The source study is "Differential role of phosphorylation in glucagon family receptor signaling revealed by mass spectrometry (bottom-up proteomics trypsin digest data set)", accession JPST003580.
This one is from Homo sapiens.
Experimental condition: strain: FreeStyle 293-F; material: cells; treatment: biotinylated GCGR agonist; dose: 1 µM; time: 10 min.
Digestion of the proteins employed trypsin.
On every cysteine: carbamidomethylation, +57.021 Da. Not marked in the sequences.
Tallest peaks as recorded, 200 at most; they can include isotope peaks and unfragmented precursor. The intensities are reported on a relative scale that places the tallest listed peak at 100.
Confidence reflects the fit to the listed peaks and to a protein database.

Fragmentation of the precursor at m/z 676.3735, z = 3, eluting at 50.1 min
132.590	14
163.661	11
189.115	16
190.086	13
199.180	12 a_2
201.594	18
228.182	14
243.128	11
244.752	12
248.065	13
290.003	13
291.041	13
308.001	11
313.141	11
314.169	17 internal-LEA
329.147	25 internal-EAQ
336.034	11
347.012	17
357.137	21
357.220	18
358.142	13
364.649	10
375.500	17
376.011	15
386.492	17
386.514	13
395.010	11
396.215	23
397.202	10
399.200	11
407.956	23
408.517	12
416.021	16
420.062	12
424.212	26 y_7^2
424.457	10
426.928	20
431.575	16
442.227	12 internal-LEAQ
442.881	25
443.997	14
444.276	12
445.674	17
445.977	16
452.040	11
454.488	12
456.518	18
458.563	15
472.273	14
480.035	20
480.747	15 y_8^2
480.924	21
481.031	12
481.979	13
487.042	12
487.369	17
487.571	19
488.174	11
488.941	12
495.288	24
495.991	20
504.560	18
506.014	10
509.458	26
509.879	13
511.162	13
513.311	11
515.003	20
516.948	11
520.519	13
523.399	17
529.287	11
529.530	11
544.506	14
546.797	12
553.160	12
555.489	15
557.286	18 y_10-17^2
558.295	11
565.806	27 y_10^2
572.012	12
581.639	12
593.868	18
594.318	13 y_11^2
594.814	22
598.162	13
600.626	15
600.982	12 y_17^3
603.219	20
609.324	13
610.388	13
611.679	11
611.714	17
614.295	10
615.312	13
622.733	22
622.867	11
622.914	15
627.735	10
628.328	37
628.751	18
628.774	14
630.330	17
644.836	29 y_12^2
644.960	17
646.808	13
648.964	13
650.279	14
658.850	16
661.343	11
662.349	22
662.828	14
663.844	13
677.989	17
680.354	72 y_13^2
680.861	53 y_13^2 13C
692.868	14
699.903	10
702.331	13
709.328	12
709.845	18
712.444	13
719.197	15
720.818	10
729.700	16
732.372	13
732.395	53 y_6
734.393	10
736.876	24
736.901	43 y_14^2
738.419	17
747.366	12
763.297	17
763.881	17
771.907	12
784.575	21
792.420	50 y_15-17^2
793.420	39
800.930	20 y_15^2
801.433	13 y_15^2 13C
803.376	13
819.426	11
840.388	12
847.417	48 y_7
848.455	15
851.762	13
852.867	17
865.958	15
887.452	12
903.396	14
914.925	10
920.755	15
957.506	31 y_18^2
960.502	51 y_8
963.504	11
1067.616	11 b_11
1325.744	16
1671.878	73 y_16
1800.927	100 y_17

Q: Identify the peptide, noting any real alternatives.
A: LLEAQIATGGIIDPVHSHR (very strong)